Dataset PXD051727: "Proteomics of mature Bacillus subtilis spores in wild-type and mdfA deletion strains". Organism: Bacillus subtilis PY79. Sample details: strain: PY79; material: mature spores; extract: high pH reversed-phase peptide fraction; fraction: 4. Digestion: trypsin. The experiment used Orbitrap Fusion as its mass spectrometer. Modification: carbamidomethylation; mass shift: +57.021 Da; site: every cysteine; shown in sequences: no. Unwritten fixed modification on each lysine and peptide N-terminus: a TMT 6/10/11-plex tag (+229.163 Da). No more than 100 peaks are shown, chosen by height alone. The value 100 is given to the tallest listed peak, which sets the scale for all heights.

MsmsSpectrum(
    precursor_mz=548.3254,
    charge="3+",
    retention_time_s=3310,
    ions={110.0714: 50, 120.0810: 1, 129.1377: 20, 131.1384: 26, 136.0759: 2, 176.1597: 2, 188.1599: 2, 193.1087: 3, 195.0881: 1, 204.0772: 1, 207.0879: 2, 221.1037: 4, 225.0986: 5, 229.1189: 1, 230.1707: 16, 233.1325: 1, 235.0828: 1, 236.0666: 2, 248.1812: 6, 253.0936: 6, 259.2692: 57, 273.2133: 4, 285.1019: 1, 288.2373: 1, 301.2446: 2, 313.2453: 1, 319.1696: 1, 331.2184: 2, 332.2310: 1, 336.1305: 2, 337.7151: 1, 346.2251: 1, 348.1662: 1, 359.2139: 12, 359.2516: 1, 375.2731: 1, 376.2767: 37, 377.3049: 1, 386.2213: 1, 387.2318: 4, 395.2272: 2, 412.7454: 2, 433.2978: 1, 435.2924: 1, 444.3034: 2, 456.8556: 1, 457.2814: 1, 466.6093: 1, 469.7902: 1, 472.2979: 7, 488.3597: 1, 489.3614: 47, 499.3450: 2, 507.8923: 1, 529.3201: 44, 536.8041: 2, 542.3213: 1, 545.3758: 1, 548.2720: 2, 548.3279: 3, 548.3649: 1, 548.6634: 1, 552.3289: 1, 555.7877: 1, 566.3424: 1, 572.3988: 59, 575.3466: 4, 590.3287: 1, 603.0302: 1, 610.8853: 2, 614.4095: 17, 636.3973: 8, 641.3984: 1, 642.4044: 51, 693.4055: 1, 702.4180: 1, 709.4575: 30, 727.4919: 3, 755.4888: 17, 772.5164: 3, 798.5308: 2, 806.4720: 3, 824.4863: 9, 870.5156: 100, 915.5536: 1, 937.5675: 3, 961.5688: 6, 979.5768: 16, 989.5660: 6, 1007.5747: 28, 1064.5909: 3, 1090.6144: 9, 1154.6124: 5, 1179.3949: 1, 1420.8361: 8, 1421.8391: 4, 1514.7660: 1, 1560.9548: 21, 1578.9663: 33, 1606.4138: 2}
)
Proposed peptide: ELGIIDHM(+15.99)IK (prob. 0.99)
Chemical formula: C68[13C]8H129N15[15N]2O20S
Theoretical neutral mass: 1641.9530 Da
Mass error: +0.9 ppm
Bonds covered: 9 of 9
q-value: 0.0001
Source protein: Acetyl-coenzyme A carboxylase carboxyl transferase subunit alpha (accA, O34847)
Residues: 256-265
Fragment matches: 376.28 [y1], 489.36 [y2], 636.40 [y3], 387.23 [y4++], 359.21 [b1], 472.30 [b2], 529.32 [b3], 642.40 [b4], 755.49 [b5], 870.52 [b6], 1007.57 [b7], 1154.61 [b8], 359.25 [y1-NH3], 572.40 [y3-CH4SO], 709.46 [y4-CH4SO], 824.49 [y5-CH4SO], 937.57 [y6-CH4SO], 989.57 [b7-H2O], 1090.61 [b8-CH4SO], 331.22 [a1], 444.30 [a2], 614.41 [a4], 727.49 [a5], 979.58 [a7], 542.32 [prec-H2O+++], 548.33 [prec+++], 225.10 [int(DH-CO)], 229.12 [int(ID)], 253.09 [int(DH)], 285.10 [int(HM(+15.99))], 110.07 [imm(H)], 230.17 [whole tag], 129.14 [reporter], 131.14 [reporter], 548.66 [prec+++ iso1]